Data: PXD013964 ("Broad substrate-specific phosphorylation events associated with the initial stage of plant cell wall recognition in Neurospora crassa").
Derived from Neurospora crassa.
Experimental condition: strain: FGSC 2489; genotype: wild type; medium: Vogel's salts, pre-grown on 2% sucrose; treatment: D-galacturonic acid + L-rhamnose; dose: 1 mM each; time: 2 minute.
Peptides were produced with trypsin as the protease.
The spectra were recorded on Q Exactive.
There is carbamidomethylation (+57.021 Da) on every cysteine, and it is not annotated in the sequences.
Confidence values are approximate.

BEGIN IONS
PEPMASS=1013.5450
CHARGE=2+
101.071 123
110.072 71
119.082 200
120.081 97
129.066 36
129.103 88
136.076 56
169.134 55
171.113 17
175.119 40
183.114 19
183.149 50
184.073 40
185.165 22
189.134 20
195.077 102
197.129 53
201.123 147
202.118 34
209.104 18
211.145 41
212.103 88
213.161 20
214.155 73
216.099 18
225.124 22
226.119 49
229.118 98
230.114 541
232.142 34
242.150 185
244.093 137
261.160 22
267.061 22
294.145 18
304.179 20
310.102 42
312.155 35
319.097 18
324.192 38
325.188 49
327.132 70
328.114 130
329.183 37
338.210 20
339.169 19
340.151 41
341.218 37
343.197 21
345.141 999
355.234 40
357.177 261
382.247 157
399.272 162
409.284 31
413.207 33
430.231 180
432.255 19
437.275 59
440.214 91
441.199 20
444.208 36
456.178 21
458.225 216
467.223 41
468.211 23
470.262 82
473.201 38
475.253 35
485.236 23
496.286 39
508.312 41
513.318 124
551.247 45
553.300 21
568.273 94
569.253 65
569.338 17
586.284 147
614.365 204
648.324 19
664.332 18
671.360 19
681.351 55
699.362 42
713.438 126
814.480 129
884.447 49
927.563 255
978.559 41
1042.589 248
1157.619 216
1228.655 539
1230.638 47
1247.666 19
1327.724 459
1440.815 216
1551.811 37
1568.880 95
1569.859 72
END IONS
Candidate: TQDIQIVADDLTVTNPLR[+14.0157] (80%)
Observed mass: 2025.075 Da
What each peak is:
189.134 → y1
399.272 → y3
513.318 → y4
614.365 → y5
713.438 → y6
814.480 → y7
927.563 → y8
1042.589 → y9
1157.619 → y10
1228.655 → y11
1327.724 → y12
1440.815 → y13
1568.880 → y14
230.114 → b2
345.141 → b3
458.225 → b4
586.284 → b5
699.362 → b6
382.247 → y3-NH3
496.286 → y4-NH3
212.103 → b2-H2O
327.132 → b3-H2O
328.114 → b3-NH3
440.214 → b4-H2O
441.199 → b4-NH3
568.273 → b5-H2O
569.253 → b5-NH3
681.351 → b6-H2O
202.118 → a2
430.231 → a4
171.113 → VA internal
183.114 → TV-H2O internal
183.149 → PL-CO internal
185.165 → IV-CO internal
201.123 → TV internal
211.145 → PL internal
213.161 → IV internal
214.155 → IQ-CO internal
216.099 → TN internal
229.118 → DI internal
242.150 → IQ internal
244.093 → QD internal
325.188 → NPL internal
341.218 → QIV internal
355.234 → IQI internal
357.177 → QDI internal
470.262 → DIQI internal
485.236 → QDIQ internal
101.071 → Imm-Q